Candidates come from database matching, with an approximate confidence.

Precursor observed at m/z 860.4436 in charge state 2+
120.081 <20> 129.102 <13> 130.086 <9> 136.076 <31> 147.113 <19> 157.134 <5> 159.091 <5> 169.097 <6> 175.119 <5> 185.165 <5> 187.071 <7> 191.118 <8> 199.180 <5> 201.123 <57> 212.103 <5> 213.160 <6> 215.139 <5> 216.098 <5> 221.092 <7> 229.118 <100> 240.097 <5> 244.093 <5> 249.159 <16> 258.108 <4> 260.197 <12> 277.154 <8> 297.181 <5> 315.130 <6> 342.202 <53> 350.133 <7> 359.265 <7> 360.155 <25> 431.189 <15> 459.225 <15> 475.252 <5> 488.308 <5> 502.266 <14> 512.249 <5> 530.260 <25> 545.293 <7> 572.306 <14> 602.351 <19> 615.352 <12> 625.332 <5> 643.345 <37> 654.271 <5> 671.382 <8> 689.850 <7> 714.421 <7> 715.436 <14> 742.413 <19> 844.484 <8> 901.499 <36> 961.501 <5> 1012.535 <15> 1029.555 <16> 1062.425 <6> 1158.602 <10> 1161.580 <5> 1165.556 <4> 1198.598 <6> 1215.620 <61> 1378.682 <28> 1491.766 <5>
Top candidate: DILYGEQGEINEVLK
Match confidence: near certain, 99%
Monoisotopic mass: 1718.8727 Da | Matched intensity: 67% | Bond coverage: 13 of 14 | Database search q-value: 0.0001 | Protein's organism: Giardia intestinalis | Residues the ladder does not order: D1-I2
Explained peaks: {"y1-H2O": 129.102, "y1-NH3": 130.086, "Imm-Y": 136.076, "y1": 147.113, "internal VL-CO": 185.165, "internal GE": 187.071, "a2": 201.123, "internal VL": 213.160, "internal NE-CO": 216.098, "internal YG": 221.092, "b2": 229.118, "internal EQ-H2O": 240.097, "internal NE": 244.093, "internal LY-CO": 249.159, "internal EQ": 258.108, "y2": 260.197, "internal LY": 277.154, "internal GEQ": 315.130, "b3": 342.202, "internal YGE": 350.133, "y3": 359.265, "y4": 488.308, "y5": 602.351, "y12++": 689.850, "y6": 715.436, "y7": 844.484, "y8": 901.499, "y9-NH3": 1012.535, "y9": 1029.555, "y10": 1158.602, "y11-NH3": 1198.598, "y11": 1215.620, "y12": 1378.682, "y13": 1491.766}

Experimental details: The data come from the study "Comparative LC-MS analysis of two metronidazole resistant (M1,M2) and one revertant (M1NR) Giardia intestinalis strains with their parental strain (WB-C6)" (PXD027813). The sample derives from Giardia lamblia ATCC 50803. Trophozoites grown to 80% confluence in TYI-S-33, PBS-washed pellets lysed in octyl glucopyranoside/6 M urea, reduced, alkylated, on-filter trypsin digest; label-free 150 min C18 reversed-phase gradient on Q Exactive Plus Orbitrap. The protease used was trypsin. Acquisition: HCD on Q Exactive Plus.